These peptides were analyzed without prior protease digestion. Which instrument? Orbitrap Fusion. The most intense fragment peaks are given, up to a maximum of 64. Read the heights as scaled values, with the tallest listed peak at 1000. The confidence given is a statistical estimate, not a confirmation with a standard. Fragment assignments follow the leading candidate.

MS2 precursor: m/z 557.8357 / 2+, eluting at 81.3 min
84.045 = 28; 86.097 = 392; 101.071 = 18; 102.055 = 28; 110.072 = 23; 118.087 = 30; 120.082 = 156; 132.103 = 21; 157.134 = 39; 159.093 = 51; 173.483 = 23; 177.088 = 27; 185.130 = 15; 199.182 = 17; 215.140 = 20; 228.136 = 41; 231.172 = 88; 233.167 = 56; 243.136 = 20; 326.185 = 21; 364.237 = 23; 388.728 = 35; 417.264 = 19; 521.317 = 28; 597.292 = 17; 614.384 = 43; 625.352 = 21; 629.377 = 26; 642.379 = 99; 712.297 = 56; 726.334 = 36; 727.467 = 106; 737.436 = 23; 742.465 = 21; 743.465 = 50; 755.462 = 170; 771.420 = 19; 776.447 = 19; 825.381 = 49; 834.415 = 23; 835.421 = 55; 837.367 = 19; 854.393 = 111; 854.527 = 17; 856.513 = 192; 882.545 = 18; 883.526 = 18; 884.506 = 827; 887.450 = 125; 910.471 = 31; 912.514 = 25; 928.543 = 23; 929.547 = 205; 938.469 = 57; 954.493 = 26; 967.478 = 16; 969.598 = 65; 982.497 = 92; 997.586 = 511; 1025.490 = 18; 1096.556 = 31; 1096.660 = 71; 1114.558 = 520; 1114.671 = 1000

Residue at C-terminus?
It is valine (V).

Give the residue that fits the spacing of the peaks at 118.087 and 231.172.
Gap 113.085: leucine or isoleucine (L/I), residue mass 113.084.

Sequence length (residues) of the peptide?
Number of residues: 10.

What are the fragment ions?
ion	m/z
y1 +V	118.087
y2 +L	231.172
b3 +FLR	417.264
b6 +GPA	642.379
b7 +L	755.462
b8 +E	884.506
b9 +L	997.586
b6-NH3	625.352
a2	233.167
a6	614.384
a7	727.467
a8	856.513
a9	969.598
p	1114.671
immonium E-H2O	84.045
immonium L/I	86.097
immonium E	102.055
immonium F	120.082

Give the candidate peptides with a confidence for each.
1. FLRGPALELV	99%